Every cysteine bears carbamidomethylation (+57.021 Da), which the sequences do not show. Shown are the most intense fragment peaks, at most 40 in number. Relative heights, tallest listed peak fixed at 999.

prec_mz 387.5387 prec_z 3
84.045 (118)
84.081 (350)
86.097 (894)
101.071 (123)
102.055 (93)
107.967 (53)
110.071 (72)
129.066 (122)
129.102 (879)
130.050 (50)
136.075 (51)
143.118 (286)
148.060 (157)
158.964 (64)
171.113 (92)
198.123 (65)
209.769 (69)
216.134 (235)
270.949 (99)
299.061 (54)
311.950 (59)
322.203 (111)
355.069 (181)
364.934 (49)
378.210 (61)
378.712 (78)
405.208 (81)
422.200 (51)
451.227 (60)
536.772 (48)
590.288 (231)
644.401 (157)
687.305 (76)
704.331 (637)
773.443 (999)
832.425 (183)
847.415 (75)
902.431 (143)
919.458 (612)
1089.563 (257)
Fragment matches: immonium E-H2O = 84.045, immonium K-NH3 = 84.081, immonium L/I = 86.097, a2 = 101.071, immonium E = 102.055, b2 = 129.066, y1-H2O = 130.050, int GI-CO = 143.118, y1 = 148.060, int GI = 171.113, int SK-H2O = 198.123, int SK = 216.134, y3 = 405.208, y8-H2O++ = 451.227, y10-NH3++ = 536.772, y5 = 590.288, y6-NH3 = 687.305, y6 = 704.331, y7 = 832.425, y8-NH3 = 902.431, y8 = 919.458, y10 = 1089.563
Candidates, best first:
1) AGISKNGQTRE	0.99
Elemental formula: C46H81N17O18
Calculated monoisotopic mass: 1159.5945 Da
Error: -0.2 ppm
Intensity explained: 61%
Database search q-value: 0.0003
Stretches of unproven order: G7-Q8, T9-R10

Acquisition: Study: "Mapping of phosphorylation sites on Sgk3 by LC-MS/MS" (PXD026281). In terms of species, the sample is from Homo sapiens. Sample details: strain: HEK 293T cells (expression host); material: purified recombinant Sgk3 protein; extract: GluC digest. Digestion enzyme: Glu-C. The mass spectrometer used for acquisition was Q Exactive. Note that fragments of known charge are reported as if singly charged.